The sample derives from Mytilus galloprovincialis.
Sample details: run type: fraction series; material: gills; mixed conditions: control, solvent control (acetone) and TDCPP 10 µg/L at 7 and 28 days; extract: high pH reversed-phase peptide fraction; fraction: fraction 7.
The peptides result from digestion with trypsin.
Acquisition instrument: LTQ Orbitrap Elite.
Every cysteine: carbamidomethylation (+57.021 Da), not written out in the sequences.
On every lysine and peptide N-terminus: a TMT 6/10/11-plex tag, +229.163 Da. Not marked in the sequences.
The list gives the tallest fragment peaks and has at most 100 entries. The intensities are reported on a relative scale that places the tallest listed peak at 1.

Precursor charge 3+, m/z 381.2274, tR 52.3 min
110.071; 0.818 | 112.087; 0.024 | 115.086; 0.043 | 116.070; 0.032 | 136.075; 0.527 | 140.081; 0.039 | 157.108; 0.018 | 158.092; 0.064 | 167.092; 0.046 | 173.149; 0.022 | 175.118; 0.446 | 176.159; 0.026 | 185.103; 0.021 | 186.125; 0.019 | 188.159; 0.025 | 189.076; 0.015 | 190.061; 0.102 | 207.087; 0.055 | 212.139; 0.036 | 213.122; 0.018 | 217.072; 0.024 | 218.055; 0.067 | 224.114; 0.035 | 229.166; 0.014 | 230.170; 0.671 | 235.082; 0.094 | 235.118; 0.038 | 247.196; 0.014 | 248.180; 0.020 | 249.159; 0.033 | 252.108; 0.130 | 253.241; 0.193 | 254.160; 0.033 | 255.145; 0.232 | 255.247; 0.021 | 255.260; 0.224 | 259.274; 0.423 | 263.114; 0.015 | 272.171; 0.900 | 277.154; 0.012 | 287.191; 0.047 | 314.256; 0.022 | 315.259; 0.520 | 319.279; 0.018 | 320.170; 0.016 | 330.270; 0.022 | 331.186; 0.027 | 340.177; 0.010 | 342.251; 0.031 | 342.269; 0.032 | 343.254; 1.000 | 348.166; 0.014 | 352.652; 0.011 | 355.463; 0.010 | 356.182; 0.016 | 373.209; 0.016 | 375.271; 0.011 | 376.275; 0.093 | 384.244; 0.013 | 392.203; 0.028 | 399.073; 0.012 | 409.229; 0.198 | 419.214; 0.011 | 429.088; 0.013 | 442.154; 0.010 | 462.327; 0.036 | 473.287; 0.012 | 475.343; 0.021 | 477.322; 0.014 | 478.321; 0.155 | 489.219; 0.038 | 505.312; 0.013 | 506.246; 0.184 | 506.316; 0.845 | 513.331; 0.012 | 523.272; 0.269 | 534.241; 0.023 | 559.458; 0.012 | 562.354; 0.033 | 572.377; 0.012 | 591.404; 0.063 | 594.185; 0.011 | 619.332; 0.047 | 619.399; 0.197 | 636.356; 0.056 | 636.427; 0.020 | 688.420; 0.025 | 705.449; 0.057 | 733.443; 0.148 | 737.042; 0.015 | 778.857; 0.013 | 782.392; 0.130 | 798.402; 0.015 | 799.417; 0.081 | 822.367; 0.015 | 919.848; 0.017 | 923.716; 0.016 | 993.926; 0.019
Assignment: IYINHPR - 99%
Molecular formula: C50[13C]4H85N14[15N]O12; Explained intensity: 76%; Backbone bonds with an ion: 6 of 6; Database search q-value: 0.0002; Precursor neutral mass: 1140.660 Da
Fragment annotation:
b1 343.25
y2 272.17
b2 506.32
immonium H 110.07
cleaved tag 230.17
immonium Y 136.08
a1 315.26
y1 175.12
y4 523.27
y2-NH3 255.15
y3 409.23
b3 619.40
y4-NH3 506.25
a2 478.32
b4 733.44
int NH 252.11
y6-NH3 782.39
y6 799.42
y1-NH3 158.09
a3 591.40
a4 705.45
y5 636.36
y5-NH3 619.33
int HP 235.12
int NH-CO 224.11
y2-H2O 254.16
int YI-CO 249.16
y3-NH3 392.20
immonium R-NH3 112.09
y1-H2O 157.11
int YI 277.15